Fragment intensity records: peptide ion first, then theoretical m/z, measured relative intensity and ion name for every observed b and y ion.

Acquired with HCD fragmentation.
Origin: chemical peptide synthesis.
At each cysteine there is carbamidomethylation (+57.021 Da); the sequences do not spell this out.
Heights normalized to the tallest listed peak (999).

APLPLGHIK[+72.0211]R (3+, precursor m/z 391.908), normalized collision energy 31
169.097 218 b2
175.119 723 y1
244.663 4 y3²⁺
282.181 6 b3
313.193 50 y4²⁺
341.703 60 y5²⁺
375.235 67 y2
398.245 120 y6²⁺
446.772 999 y7²⁺
488.319 76 y3
503.314 107 y8²⁺
551.840 19 y9²⁺
625.378 31 y4
682.399 175 y5
686.398 3 b7
795.484 94 y6
799.482 3 b8
892.536 67 y7

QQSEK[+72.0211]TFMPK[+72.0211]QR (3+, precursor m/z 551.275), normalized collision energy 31
175.119 126 y1
257.124 71 b2
300.677 188 y4²⁺
303.178 28 y2
337.161 46 b5²⁺
366.197 62 y5²⁺
387.685 55 b6²⁺
461.219 1 b7²⁺
473.199 25 b4
490.255 11 y7²⁺
503.294 77 y3
590.313 9 y8²⁺
600.346 999 y4
673.315 44 b5
731.387 231 y5
774.363 54 b6
878.455 60 y6
921.431 29 b7
979.503 17 y7
1052.472 3 b8

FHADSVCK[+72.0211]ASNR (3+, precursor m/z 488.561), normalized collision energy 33
175.119 200 y1
224.119 7 y4²⁺
285.135 326 b2
289.162 62 y2
324.177 59 y5²⁺
356.172 111 b3
376.194 518 y3
404.193 29 y6²⁺
447.231 999 y4
471.199 115 b4
558.231 201 b5
647.347 527 y5
657.299 235 b6
807.378 219 y6

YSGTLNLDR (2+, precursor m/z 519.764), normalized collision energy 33
175.119 287 y1
251.103 186 b2
290.146 75 y2
308.124 19 b3
315.682 15 y5²⁺
366.206 4 y6²⁺
403.230 91 y3
409.172 20 b4
438.233 4 y8²⁺
517.273 332 y4
630.357 334 y5
636.299 4 b6
731.405 146 y6
788.426 999 y7
875.458 938 y8

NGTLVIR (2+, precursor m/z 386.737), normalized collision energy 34
172.072 88 b2
175.119 999 y1
273.119 14 b3
288.203 24 y2
386.203 31 b4
387.271 725 y3
500.355 91 y4
601.403 28 y5

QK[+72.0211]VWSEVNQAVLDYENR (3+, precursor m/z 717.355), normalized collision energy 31
175.119 159 y1
289.162 110 y2
291.138 31 y4²⁺
329.182 227 b2
415.706 31 b6²⁺
418.204 110 y3
428.250 186 b3
454.727 11 y7²⁺
465.240 142 b7²⁺
522.261 88 b8²⁺
581.268 436 y4
586.291 148 b9²⁺
611.297 49 y10²⁺
614.330 85 b4
621.809 125 b10²⁺
671.344 40 b11²⁺
696.295 517 y5
725.352 31 y12²⁺
785.399 20 b13²⁺
809.379 999 y6
830.404 216 b6
908.447 367 y7
911.442 62 y15²⁺
929.473 239 b7
979.484 218 y8
1043.516 23 b8
1107.543 53 y9
1221.586 49 y10
1341.680 5 b11
1536.729 7 y13

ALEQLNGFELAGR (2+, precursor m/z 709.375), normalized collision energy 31
175.119 125 y1
185.128 228 b2
232.140 99 y2
303.178 69 y3
314.171 106 b3
346.690 13 y6²⁺
416.262 85 y4
432.222 1 y8²⁺
442.230 63 b4
545.304 82 y5
555.314 24 b5
669.357 1 b6
692.373 62 y6
749.394 202 y7
863.437 12 y8
873.446 999 b8
976.521 10 y9
1002.489 25 b9

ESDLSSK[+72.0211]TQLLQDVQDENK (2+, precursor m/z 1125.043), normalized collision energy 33
147.113 185 y1
217.082 235 b2
261.156 562 y2
332.109 662 b3
390.198 271 y3
445.193 105 b4
505.225 743 y4
532.225 175 b5
581.285 135 b10²⁺
633.284 864 y5
732.352 768 y6
847.379 776 y7
920.421 91 b8
975.438 491 y8
1048.479 72 b9
1088.522 999 y9
1201.606 506 y10
1329.664 256 y11
1430.712 624 y12
1717.860 89 y14
1804.892 124 y15

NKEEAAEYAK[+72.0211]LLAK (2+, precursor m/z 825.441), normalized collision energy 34
147.113 342 y1
218.150 241 y2
243.145 318 b2
331.234 190 y3
444.318 271 y4
572.267 85 b5
603.786 37 b10²⁺
643.305 88 b6
644.434 174 y5
704.372 53 y12²⁺
715.471 155 y6
768.419 149 y13²⁺
772.347 77 b7
878.535 286 y7
935.411 64 b8
1006.448 136 b9
1007.577 280 y8
1078.614 303 y9
1149.651 999 y10
1206.564 136 b10
1278.694 674 y11
1319.648 65 b11
1407.737 745 y12

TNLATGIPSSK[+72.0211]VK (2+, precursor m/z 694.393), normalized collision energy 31
147.113 44 y1
216.098 901 b2
246.181 19 y2
329.182 376 b3
400.219 70 b4
446.297 31 y3
501.267 25 b5
533.329 55 y4
558.288 40 b6
620.361 65 y5
621.340 17 b12²⁺
671.372 28 b7
717.414 999 y6
830.498 82 y7
887.520 222 y8
988.567 251 y9
1059.604 277 y10
1172.688 76 y11

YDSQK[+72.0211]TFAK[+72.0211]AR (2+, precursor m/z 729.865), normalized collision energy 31
175.119 342 y1
246.156 331 y2
279.098 387 b2
366.130 69 b3
446.272 254 y3
483.274 71 y7²⁺
494.188 34 b4
517.309 428 y4
547.304 10 y8²⁺
648.333 51 y10²⁺
664.378 576 y5
694.304 45 b5
765.425 999 y6
795.352 9 b6
942.420 8 b7
965.541 682 y7
1013.457 4 b8
1093.600 53 y8
1180.632 75 y9
1295.659 95 y10

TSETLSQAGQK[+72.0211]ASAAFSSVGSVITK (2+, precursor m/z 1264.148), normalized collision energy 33
248.160 426 y2
361.245 647 y3
604.366 790 y6
703.435 270 y7
877.499 642 y9
1024.567 579 y10
1095.604 643 y11
1166.642 442 y12
1253.674 803 y13
1324.711 999 y14
1709.907 554 y17